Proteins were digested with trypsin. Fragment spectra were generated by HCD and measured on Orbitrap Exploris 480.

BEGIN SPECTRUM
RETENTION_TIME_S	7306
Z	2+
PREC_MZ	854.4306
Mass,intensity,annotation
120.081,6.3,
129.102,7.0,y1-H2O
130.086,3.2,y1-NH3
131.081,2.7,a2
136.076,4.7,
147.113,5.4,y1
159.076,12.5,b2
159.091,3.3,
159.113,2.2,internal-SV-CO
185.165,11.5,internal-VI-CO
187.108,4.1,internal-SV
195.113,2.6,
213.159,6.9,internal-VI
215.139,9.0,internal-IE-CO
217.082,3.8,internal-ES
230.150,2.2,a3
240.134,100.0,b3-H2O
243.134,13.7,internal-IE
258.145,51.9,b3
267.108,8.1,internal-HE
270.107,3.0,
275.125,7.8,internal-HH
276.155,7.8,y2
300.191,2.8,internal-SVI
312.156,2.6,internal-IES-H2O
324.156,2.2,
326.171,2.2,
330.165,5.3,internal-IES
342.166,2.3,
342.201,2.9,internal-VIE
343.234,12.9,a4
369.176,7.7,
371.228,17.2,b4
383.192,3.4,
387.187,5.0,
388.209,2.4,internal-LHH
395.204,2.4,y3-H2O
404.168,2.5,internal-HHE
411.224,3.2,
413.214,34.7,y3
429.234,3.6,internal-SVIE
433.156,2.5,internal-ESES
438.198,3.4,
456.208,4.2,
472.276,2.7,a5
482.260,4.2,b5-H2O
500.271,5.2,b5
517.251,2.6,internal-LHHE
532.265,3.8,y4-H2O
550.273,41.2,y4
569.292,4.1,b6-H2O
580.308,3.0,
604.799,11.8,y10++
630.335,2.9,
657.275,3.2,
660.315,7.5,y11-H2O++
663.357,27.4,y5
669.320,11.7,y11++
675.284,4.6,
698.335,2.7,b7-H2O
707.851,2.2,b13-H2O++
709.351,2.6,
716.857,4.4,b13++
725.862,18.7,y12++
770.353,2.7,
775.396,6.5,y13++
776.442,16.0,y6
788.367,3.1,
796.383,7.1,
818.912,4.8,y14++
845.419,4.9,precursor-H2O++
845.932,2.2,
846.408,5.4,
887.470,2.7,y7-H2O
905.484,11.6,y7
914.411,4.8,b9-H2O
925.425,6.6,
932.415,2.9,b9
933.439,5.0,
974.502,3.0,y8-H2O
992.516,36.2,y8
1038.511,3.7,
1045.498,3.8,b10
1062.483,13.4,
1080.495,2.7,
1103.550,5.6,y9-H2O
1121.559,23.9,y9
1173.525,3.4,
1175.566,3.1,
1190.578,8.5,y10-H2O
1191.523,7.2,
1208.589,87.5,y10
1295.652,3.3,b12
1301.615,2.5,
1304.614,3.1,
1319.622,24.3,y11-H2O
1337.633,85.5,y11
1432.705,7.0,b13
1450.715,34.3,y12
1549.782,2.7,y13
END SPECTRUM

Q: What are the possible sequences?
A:
1. ASVIESESEILHHEK - very high

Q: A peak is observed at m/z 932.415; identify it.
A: At m/z 932.415: b9, corresponding to the first 9 residues (ASVIESESE), charge 1+.

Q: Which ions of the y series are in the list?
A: y1, y2, y3, y4, y5, y6, y7, y8, y9, y10, y11, y12, y13 and y14.

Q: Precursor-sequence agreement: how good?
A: Against the calculated m/z of 854.4310, the error is -0.5 ppm.

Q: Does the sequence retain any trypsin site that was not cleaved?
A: None.